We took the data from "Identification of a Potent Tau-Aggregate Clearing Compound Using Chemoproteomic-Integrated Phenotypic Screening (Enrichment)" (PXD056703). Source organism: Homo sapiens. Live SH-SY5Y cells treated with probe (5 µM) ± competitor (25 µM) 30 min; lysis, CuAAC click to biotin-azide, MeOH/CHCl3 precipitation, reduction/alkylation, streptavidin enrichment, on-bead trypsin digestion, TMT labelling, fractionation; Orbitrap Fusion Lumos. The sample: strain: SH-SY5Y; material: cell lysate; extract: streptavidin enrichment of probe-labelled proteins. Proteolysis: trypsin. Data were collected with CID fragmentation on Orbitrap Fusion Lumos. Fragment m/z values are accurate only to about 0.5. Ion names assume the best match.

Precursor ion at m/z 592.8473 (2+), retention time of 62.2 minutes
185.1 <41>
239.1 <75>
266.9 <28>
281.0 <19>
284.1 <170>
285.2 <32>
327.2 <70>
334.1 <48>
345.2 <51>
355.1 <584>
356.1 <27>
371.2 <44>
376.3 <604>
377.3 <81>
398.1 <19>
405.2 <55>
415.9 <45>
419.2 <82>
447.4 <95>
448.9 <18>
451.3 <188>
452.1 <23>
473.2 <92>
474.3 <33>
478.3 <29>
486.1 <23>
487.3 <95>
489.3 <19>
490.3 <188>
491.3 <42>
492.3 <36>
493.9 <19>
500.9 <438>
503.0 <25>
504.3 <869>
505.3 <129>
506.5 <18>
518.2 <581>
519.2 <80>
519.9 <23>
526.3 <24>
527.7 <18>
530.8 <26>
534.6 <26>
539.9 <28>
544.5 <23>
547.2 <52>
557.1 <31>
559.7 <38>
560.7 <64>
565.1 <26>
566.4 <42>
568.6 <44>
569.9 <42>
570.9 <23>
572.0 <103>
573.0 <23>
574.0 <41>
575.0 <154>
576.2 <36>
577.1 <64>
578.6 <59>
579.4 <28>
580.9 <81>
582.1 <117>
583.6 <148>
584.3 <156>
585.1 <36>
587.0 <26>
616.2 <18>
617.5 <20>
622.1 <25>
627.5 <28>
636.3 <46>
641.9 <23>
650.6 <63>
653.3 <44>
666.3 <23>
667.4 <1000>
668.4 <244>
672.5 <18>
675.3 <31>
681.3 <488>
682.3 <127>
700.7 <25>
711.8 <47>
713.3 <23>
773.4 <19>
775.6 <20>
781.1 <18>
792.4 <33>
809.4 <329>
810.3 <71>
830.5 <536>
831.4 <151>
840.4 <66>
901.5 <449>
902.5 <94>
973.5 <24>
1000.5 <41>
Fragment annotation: {"376.3": "y1", "504.3": "y2", "667.4": "y3", "830.5": "y4", "901.5": "y5", "451.3": "y5^2+", "1000.5": "y6", "500.9": "y6^2+", "185.1": "b2", "284.1": "b3", "355.1": "b4", "518.2": "b5", "681.3": "b6", "809.4": "b7", "487.3": "y2-NH3", "792.4": "b7-NH3", "327.2": "a4", "490.3": "a5", "653.3": "a6", "583.6": "p-H2O^2+", "356.1": "b4 iso1", "377.3": "y1 iso1", "505.3": "y2 iso1", "519.2": "b5 iso1", "668.4": "y3 iso1", "682.3": "b6 iso1", "810.3": "b7 iso1", "831.4": "y4 iso1", "902.5": "y5 iso1"}
Call: ALVAYYQK(+229.16)
Certainty: 99%
Mods: a TMT 6/10/11-plex tag on K8
Precursor mass error: -0.3 ppm
Backbone bonds with an ion: 6 of 7
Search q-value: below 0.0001
Order not shown by the fragments: A1-L2